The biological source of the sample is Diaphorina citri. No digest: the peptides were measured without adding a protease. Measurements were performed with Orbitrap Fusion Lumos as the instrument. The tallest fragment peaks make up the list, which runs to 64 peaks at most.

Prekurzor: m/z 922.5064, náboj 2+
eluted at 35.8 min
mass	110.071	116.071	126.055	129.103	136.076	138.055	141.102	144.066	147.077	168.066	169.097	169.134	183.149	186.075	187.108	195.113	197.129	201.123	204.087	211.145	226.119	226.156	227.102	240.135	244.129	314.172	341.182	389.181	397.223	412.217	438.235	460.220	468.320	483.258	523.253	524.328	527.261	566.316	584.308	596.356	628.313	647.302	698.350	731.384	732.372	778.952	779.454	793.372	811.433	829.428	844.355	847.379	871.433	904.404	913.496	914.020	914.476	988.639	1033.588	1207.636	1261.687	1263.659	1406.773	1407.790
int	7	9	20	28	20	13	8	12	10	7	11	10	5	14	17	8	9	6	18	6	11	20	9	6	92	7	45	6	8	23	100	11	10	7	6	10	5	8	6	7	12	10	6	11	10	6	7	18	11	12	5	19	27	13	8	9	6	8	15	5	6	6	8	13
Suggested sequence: EGTPKANLPWLAKPPPQ - very high
Elemental formula: C86H134N22O23
Calculated mass: 1842.9992 Da
Error: -0.5 ppm
Bonds covered: 8 of 16
Protein: Activating signal cointegrator 1 complex subunit 2 homolog (LOC103508170, A0A1S3CZB2)
Taxon: Diaphorina citri
Identified fragments:
ion	m/z
y1	147.077
y2-H2O	226.119
y2-NH3	227.102
y2	244.129
y3	341.182
int LPW	397.223
y4	438.235
b6	584.308
int PWLAK	596.356
b7	698.350
y14^2	778.952
y14^2+i	779.454
b8	811.433
p-H2O^2	913.496
y9	1033.588
b13	1406.773